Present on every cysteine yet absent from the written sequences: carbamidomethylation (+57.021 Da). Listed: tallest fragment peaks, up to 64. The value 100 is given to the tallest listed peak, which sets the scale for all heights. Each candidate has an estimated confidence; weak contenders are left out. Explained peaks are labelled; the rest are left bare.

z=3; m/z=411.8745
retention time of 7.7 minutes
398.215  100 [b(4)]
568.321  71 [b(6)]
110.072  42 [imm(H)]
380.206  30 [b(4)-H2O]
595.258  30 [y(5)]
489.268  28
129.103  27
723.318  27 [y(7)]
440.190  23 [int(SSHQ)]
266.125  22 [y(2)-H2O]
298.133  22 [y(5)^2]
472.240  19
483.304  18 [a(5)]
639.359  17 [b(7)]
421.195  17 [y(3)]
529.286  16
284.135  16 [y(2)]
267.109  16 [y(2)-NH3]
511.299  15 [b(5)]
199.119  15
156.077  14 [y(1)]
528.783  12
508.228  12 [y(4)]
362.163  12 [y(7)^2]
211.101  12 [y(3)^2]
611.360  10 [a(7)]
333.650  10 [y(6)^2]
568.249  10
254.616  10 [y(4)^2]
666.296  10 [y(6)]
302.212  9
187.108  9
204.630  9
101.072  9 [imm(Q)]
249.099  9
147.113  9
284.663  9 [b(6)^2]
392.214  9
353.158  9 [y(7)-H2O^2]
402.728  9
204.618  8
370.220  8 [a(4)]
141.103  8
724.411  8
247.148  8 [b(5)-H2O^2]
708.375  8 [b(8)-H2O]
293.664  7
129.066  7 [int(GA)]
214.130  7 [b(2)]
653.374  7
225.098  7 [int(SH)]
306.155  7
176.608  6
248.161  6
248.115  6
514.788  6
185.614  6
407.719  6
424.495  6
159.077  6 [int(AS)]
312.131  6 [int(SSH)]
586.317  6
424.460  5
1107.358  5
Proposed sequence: RGPSLGASSHQH [99%]
Mass error: +0.5 ppm | Cleavages seen: 9 of 11 | Species: Homo sapiens | Observed mass: 1232.602 Da | Cleavage: one end was not made by the enzyme | Residues whose order the peaks leave open: R1-G2, P3-S4

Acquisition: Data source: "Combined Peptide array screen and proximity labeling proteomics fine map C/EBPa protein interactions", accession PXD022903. In terms of species, the sample is from Homo sapiens. Conditions of this sample: strain: NB4; material: cells; extract: neutravidin pulldown of biotinylated proteins; method: BioID, label-free DDA, Q Exactive HF-X. Enzymatic digestion was performed using trypsin. Tandem mass spectra were obtained by HCD.